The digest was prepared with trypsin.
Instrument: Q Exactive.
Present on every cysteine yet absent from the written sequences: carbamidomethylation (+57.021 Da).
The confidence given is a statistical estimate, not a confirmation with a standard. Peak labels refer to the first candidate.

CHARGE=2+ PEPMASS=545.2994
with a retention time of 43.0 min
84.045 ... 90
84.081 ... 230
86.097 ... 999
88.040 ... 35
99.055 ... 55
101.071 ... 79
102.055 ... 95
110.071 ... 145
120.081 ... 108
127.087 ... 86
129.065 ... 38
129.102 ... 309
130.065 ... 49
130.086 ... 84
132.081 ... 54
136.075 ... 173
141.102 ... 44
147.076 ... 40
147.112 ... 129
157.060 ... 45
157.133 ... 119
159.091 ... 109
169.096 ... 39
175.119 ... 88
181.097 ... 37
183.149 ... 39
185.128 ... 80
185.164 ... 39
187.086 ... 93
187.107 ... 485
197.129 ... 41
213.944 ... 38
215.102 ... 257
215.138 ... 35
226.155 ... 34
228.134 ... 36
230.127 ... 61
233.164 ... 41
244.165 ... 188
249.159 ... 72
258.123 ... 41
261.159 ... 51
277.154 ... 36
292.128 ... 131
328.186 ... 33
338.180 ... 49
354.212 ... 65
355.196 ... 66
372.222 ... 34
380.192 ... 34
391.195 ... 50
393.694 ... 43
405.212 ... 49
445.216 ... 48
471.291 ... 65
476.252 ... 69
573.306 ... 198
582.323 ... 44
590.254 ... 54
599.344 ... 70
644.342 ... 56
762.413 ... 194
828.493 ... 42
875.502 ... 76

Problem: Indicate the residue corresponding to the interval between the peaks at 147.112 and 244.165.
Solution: The separation is 97.053, consistent with proline (P) at residue mass 97.053.

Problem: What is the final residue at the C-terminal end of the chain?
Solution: Residue: lysine (K).

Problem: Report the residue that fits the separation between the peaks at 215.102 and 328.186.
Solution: That is a gap of 113.084, so it matches leucine or isoleucine (L/I) (residue mass 113.084).

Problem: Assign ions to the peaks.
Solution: y1 147.112; y2 244.165; y3 372.222; y4 471.291; y5 599.344; y6 762.413; y7 875.502; b2 215.102; b3 328.186; y1-18 129.102; y1-17 130.086; y2-18 226.155; y3-18 354.212; y3-17 355.196; y5-17 582.323; a1 88.040; a2 187.107; QV internal 228.134; IY-28 internal 249.159; IY internal 277.154; YQ internal 292.128; YQV internal 391.195; IYQ internal 405.212; imm. Q-17 84.045; imm. K-17 84.081; imm. L/I 86.097; imm. Q 101.071; imm. Y 136.075

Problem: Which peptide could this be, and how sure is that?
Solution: DVIYQVQPK (very strong, 99%)

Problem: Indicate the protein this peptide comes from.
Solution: Glycosyl hydrolase family 13 catalytic domain-containing protein (DPMN_099351, A0A9D4R7K3), residues 112 to 120.